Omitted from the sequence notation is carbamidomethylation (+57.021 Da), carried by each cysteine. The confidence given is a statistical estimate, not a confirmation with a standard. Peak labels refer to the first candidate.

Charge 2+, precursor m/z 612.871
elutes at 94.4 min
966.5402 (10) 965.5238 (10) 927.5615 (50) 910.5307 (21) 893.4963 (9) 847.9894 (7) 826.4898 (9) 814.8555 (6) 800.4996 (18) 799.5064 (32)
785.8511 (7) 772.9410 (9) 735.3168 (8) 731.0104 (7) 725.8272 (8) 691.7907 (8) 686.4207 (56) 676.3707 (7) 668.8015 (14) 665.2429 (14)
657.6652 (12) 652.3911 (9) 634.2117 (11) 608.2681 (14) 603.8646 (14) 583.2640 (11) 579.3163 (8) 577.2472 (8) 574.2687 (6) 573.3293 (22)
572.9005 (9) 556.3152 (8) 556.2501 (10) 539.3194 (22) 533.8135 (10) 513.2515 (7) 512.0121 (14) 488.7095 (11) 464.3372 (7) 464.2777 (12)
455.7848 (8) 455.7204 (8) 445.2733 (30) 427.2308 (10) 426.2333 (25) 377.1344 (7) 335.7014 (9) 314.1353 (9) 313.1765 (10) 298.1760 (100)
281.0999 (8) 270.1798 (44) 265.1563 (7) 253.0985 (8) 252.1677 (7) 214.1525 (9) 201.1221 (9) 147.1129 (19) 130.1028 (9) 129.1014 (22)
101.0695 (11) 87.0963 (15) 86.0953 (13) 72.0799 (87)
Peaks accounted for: 147.1129 -> y1 +K; 445.2733 -> y4 +NAL; 573.3293 -> y5 +Q; 686.4207 -> y6 +I; 799.5064 -> y7 +I; 927.5615 -> y8 +Q; 464.2777 -> y8(2+); 298.1760 -> b3 +[Formyl]-IGV; 426.2333 -> b4 +Q; 539.3194 -> b5 +I; 652.3911 -> b6 +I; 965.5238 -> b9 +QNA; 129.1014 -> y1-H2O; 556.3152 -> y5-NH3; 910.5307 -> y8-NH3; 533.8135 -> y10-NH3(2+); 270.1798 -> a3; 603.8646 -> prec-H2O(2+); 427.2308 -> internal-IQNA; 72.0799 -> V immonium; 86.0953 -> L/I immonium; 101.0695 -> Q immonium
Putative peptide: [Formyl]-IGVQIIQNALK
Conf.: 0.70
Not ruled out: [Formyl]-IGVQIIQNAIK - 0.20

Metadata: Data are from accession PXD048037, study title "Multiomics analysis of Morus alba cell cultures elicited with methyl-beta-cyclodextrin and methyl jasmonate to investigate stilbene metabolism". The sample derives from Morus alba. Conditions of this sample: material: suspension culture cells; extract: total protein, phenol extraction, tryptic digest; time: 48 h. The digestion used trypsin. Acquired on 6550 iFunnel Q-TOF LC/MS with CID.